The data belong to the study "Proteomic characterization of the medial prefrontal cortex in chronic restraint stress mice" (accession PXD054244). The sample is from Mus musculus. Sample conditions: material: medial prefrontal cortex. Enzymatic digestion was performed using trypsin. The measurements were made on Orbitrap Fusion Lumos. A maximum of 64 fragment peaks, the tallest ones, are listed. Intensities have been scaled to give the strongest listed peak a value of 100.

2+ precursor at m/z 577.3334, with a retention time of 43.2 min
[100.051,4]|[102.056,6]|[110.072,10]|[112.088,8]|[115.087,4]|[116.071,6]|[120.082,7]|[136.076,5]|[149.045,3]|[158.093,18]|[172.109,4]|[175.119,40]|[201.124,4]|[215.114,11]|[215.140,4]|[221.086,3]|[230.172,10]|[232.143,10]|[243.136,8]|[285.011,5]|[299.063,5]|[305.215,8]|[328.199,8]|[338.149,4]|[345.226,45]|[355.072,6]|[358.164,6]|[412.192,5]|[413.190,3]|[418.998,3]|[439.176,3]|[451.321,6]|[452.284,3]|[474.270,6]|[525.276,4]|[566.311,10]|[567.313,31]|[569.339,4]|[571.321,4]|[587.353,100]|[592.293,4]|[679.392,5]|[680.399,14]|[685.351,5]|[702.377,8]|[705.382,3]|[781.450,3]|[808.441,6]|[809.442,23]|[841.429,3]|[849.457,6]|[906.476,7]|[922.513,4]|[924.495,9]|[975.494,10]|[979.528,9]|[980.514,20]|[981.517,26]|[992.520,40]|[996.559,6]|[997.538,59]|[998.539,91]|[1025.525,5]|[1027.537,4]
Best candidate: [TMTpro]-FDIELGR
Confidence in the match: tentative, 50%
Other contenders: [TMTpro]-FDIEIGR [tentative, 50%]
Leucine and isoleucine cannot be told apart here.
Precursor neutral mass: 1152.652 Da
Identified fragments for the leading candidate: 587.353 [y5], 345.226 [y3], 175.119 [y1], 567.313 [b2], 809.442 [b4], 158.093 [y1-17], 680.399 [b3], 215.114 [y2-17], 232.143 [y2], 979.528 [b6], 112.088 [imm. R-17], 702.377 [y6], 305.215 [cleaved tag], 328.199 [y3-17], 243.136 [int IE], 120.082 [imm. F], 358.164 [int DIE], 474.270 [y4], 102.056 [imm. E], 685.351 [y6-17], 215.140 [int IE-28], 922.513 [b5], 569.339 [y5-18], 781.450 [a4], 452.284 [b1]